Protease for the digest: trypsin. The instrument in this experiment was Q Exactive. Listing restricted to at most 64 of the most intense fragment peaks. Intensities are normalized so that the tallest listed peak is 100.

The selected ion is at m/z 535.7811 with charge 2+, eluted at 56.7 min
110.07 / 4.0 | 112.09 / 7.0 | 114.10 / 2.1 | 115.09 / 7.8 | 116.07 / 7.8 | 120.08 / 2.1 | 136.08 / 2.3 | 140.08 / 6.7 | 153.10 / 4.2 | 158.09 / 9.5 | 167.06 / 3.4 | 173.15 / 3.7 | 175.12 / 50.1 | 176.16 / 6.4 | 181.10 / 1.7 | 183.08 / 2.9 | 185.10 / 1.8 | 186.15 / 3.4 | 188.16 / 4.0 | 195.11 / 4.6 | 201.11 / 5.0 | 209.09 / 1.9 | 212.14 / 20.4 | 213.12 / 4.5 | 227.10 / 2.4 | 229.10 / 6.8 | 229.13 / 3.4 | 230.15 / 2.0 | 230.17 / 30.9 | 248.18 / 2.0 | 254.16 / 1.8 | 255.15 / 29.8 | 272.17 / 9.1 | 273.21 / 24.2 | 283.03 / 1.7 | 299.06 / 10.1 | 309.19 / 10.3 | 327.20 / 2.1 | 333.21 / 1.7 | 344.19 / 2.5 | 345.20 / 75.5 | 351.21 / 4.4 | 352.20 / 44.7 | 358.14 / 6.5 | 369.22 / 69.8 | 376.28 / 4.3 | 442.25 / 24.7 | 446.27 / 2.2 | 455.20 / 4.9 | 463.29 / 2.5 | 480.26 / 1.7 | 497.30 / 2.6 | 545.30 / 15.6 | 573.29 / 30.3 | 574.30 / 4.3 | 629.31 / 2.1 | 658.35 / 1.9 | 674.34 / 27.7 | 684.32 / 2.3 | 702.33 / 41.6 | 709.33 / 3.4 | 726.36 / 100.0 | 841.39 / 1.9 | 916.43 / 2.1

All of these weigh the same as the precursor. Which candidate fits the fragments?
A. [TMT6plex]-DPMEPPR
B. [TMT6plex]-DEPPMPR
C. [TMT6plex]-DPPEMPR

Best fit: A

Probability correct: 0.99
Explained peaks: 112.09 [immonium R-17], 158.09 [y(1)-17], 175.12 [y(1)], 195.11 [PP internal], 201.11 [PM-28 internal], 209.09 [EP-18 internal], 227.10 [EP internal], 229.10 [PM internal], 230.17 [whole tag], 254.16 [y(2)-18], 255.15 [y(2)-17], 272.17 [y(2)], 345.20 [b(1)], 351.21 [y(3)-18], 352.20 [y(3)-17], 358.14 [PME internal], 369.22 [y(3)], 442.25 [b(2)], 455.20 [PMEP internal], 480.26 [y(4)-18], 545.30 [a(3)], 573.29 [b(3)], 629.31 [y(5)], 674.34 [a(4)], 684.32 [b(4)-18], 702.33 [b(4)], 709.33 [y(6)-17], 726.36 [y(6)]